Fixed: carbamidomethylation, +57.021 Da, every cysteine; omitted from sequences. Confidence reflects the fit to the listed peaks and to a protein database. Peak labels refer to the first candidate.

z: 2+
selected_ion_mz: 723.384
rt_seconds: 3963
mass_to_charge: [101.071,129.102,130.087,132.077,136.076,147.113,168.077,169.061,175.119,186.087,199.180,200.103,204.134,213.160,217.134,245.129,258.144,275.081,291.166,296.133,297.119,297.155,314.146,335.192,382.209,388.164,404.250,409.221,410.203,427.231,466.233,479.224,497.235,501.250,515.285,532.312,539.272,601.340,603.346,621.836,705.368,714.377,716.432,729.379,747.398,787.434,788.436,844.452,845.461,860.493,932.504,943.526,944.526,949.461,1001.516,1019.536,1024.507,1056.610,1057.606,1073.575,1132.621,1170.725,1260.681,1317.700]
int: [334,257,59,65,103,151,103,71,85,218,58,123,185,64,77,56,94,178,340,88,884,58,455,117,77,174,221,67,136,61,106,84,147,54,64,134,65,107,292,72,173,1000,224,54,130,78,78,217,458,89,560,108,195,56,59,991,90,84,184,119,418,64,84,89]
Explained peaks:
  147.11 y1
  204.13 y2
  291.17 y3
  404.25 y4
  532.31 y5
  603.35 y6
  716.43 y7
  932.50 y9
  1019.54 y10
  1132.62 y11
  1260.68 y12
  1317.70 y13
  186.09 b2
  314.15 b3
  427.23 b4
  129.10 y1-H2O
  130.09 y1-NH3
  515.29 y5-NH3
  1001.52 y10-H2O
  621.84 y12-H2O^2+
  168.08 b2-H2O
  169.06 b2-NH3
  296.13 b3-H2O
  297.12 b3-NH3
  409.22 b4-H2O
  410.20 b4-NH3
  497.24 b5-NH3
  1024.51 b10-H2O
  101.07 a1
  714.38 p-H2O^2+
  200.10 internal-AQ
  258.14 internal-LSG
ID: QGQLSSELAQLSGK
Probability correct: 99%
Could also be: none in contention
PTMs: none; Chemical formula: C60H104N18O23; Stretches of unproven order: S6-E7

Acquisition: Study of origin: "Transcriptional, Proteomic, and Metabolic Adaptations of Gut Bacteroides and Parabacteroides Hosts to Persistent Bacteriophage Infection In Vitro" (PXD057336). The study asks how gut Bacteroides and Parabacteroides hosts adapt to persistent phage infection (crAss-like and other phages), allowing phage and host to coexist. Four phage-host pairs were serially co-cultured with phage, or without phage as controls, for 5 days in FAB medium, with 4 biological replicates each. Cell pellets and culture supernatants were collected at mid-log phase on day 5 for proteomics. Protease: trypsin. Mass spectrometer Orbitrap Exploris 480, fragmentation HCD.